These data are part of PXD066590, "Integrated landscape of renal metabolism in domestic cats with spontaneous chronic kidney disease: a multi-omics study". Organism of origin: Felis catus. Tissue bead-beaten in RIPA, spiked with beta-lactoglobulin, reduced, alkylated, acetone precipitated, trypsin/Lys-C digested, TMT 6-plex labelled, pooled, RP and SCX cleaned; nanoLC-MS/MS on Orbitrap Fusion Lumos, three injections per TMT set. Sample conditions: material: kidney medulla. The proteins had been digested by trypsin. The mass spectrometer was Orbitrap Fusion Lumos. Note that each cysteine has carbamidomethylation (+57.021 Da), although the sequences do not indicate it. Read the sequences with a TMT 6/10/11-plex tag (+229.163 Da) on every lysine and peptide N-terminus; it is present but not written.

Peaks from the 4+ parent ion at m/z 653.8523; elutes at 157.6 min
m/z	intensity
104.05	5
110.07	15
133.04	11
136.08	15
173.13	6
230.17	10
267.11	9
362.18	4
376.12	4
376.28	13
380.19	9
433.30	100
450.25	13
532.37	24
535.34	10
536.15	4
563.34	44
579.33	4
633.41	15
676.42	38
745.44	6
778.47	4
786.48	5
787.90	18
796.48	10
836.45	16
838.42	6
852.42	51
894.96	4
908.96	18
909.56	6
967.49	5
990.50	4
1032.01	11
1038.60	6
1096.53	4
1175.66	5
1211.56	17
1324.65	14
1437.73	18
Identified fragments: 104.05 (imm. M) | 110.07 (imm. H) | 133.04 (imm. C(cam)) | 136.08 (imm. Y) | 230.17 (whole tag) | 267.11 (int HE) | 362.18 (int IHE-H2O) | 376.12 (int MED) | 376.28 (y1) | 380.19 (int IHE) | 433.30 (y2) | 450.25 (b2) | 532.37 (y3) | 535.34 (a3) | 536.15 (int CMED) | 563.34 (b3) | 579.33 (y8-H2O++) | 633.41 (y4) | 676.42 (b4) | 778.47 (y5-H2O) | 787.90 (b11++) | 796.48 (y5) | 836.45 (b5) | 852.42 (b12++) | 908.96 (b13++) | 909.56 (y6) | 967.49 (b6) | 990.50 (b14++) | 1032.01 (b15-H2O++) | 1038.60 (y7) | 1096.53 (b7) | 1175.66 (y8) | 1211.56 (b8) | 1324.65 (b9) | 1437.73 (b10)
Matches:
- YGIICMEDLIHEIYTVGK [99%]
Modified residues: only the fixed ones; Formula: C113[13C]8H192N24[15N]2O33S2; Calculated monoisotopic mass: 2611.3796 Da; Precursor mass error: +0.2 ppm; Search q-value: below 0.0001; Precursor neutral mass: 2611.380 Da